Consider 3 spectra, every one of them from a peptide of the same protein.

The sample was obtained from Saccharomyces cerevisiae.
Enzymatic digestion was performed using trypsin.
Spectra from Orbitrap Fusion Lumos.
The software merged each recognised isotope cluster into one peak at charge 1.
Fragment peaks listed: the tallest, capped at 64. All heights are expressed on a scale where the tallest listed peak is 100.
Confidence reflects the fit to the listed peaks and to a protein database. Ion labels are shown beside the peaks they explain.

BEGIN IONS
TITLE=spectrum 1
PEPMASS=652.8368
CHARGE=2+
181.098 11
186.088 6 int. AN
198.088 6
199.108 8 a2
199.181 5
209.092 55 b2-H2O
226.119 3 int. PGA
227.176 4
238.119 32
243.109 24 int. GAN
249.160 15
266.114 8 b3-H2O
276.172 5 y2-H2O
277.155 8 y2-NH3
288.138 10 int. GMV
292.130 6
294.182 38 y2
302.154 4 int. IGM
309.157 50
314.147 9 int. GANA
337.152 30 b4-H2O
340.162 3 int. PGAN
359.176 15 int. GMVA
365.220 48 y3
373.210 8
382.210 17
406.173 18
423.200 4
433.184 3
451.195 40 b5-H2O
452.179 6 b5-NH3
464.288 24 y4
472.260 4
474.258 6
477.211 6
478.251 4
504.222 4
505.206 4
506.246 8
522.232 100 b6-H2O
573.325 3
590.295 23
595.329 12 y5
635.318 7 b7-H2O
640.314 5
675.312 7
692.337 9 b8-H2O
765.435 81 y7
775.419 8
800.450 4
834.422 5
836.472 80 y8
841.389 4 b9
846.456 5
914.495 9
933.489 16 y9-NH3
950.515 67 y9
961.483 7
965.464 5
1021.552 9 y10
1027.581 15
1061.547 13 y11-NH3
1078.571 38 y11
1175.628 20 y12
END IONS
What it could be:
#1 EPGANAIGMVAFK (confidence 99%)

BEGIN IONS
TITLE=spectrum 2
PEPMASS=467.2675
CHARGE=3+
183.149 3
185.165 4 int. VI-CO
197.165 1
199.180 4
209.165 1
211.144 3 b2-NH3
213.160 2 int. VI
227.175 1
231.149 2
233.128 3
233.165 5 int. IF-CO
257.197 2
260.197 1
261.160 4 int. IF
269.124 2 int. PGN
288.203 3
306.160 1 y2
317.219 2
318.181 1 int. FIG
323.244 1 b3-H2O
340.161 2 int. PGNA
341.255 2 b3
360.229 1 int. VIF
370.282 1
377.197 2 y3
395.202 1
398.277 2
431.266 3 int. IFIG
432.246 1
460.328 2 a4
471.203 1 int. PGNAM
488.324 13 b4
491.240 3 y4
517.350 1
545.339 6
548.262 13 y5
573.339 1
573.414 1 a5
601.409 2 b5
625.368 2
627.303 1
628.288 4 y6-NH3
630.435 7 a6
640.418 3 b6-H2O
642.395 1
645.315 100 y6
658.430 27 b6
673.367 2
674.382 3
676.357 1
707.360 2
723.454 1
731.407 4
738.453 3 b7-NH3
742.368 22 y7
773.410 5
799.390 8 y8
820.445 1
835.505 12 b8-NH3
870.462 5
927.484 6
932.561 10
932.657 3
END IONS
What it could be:
#1 KVIFIGPPGNAMR (confidence 99%)

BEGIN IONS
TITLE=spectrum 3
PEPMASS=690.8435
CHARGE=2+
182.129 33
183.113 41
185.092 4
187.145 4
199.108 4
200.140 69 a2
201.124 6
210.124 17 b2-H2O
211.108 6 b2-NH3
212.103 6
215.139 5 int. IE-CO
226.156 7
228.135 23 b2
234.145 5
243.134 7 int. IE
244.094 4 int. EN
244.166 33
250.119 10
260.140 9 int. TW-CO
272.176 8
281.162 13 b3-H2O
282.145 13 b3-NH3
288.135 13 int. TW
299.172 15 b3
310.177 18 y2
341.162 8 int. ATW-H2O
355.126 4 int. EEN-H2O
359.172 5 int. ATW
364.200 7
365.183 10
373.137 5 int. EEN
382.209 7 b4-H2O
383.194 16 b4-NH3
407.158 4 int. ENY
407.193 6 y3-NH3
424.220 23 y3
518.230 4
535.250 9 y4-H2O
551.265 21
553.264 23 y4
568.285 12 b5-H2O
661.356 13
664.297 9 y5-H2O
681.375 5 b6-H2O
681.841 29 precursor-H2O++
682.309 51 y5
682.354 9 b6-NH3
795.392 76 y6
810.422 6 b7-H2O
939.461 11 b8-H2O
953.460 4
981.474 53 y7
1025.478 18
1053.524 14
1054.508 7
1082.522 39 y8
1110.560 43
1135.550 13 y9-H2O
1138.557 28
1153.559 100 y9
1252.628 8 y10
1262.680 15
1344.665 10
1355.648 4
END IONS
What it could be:
#1 QVATWIEENYK (confidence 99%)

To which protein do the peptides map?
Acetyl-CoA carboxylase (ACC1, Q00955).